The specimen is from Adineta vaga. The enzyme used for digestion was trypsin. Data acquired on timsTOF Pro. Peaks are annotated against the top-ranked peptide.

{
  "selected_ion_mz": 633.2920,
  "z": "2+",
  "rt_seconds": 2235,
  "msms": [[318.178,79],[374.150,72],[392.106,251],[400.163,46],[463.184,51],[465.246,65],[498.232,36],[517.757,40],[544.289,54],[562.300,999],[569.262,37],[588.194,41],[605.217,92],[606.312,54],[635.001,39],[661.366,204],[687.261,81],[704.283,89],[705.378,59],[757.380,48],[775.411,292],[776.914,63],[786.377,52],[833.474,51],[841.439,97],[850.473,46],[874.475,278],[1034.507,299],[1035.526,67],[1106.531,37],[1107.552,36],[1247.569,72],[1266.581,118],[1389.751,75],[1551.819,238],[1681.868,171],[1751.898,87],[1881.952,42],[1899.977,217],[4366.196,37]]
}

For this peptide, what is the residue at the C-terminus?
That is lysine (K).

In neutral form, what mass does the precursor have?
Take the m/z, subtract 1.00728, multiply what remains by 2, and you get 1264.569 Da.

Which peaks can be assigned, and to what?
318.178 y4 | 465.246 y5 | 562.300 y6 | 661.366 y7 | 775.411 y8 | 874.475 y9 | 1034.507 y10 | 517.757 y10(2+) | 392.106 b3 | 605.217 b5 | 704.283 b6 | 588.194 b5-NH3 | 687.261 b6-NH3 | 374.150 internal-C(+57.02)VN

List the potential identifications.
1. C(+57.02)AC(+57.02)VNVPFGGGK: 99%